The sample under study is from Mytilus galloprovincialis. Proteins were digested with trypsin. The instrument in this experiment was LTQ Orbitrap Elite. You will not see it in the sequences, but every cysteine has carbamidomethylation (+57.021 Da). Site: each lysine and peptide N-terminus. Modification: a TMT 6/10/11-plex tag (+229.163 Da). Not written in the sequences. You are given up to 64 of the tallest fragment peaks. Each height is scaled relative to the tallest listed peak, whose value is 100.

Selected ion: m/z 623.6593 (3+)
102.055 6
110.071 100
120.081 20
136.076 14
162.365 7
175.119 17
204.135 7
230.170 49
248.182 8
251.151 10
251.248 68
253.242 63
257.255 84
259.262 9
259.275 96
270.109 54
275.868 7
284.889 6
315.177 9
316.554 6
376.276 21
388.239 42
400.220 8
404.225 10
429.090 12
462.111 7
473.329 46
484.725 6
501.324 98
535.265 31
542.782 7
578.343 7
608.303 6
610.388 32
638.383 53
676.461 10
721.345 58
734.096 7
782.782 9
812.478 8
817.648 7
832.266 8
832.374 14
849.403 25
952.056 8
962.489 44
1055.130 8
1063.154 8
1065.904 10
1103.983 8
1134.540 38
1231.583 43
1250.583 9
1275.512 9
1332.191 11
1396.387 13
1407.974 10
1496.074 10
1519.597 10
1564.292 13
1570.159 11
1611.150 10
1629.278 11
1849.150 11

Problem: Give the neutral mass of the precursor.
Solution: Using (m/z − 1.00728) × 3, the mass is 1867.956 Da.

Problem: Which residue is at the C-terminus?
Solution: Arginine, R.

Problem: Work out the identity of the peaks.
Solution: 175.119 is y(1)+ +R, 404.225 is y(4)+ +TAG, 535.265 is y(5)+ +M, 721.345 is y(6)+ +W, 849.403 is y(7)+ +Q, 962.489 is y(8)+ +L, 1134.540 is y(10)+ +GD, 1231.583 is y(11)+ +P, 388.239 is b(2)+ +GT, 501.324 is b(3)+ +I, 638.383 is b(4)+ +H, 832.374 is y(7)-NH3+, 473.329 is a(3)+, 610.388 is a(4)+, 251.151 is int. IH, 270.109 is int. PGD, 110.071 is H immonium, 230.170 is whole tag

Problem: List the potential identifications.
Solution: GTIHPGDLQWMTAGR
Reliability: 0.99

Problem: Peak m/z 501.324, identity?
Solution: The annotation at m/z 501.324 is b(3)+, which stands for the first 3 residues (GTI), charge 1+.

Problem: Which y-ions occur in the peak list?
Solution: y1, y4, y5, y6, y7, y8, y10 and y11.

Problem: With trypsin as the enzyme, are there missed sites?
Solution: Zero missed sites.